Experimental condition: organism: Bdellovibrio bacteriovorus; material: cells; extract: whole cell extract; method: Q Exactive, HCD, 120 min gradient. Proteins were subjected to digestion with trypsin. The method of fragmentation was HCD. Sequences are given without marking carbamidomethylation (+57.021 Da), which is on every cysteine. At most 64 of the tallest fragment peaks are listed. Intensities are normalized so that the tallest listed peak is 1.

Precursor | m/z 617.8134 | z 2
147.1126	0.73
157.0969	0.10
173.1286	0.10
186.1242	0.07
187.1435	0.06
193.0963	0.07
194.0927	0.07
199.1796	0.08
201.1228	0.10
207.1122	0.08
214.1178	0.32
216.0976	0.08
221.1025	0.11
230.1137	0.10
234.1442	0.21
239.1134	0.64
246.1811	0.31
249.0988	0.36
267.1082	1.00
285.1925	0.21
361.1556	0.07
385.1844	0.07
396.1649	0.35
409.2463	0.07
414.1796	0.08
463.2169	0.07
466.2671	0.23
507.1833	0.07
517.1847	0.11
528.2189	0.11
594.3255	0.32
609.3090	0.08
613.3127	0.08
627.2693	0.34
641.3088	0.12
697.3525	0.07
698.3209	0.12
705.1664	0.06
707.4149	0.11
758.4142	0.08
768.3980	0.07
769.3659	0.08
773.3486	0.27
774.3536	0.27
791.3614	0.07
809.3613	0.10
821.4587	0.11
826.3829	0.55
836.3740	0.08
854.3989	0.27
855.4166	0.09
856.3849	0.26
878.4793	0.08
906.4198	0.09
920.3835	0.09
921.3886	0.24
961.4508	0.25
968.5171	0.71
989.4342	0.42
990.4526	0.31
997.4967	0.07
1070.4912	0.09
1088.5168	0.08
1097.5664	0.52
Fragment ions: y1 147.1126, a2 239.1134, y2 246.1811, b2-H2O 249.0988, b2 267.1082, b7^2 385.1844, b3-H2O 396.1649, y3 409.2463, b3 414.1796, y4 466.2671, b4 528.2189, y6 594.3255, precursor-NH3^2 609.3090, a5 613.3127, b5 641.3088, b6 698.3209, y7 707.4149, b7 769.3659, b8-NH3 809.3613, y8 821.4587, b8 826.3829, a9 961.4508, y9 968.5171, b9 989.4342, b10-H2O 1070.4912, b10 1088.5168, y10 1097.5664
Candidate: HEFNLGAGYVK (0.99)
Error: -1.6 ppm | Source protein: TonB-dependent receptor (Bd1572, Q6MMQ4) | Location: 573-583 | Order not fixed by the main ion series: none
Likely interfering peptide: VGGVM[+15.9949]FYNDSK, charge 2, m/z 616.78; its peaks: b2 157.0969, b3 214.1178, y2 234.1442, y4 463.2169, y6 773.3486, y7 920.3835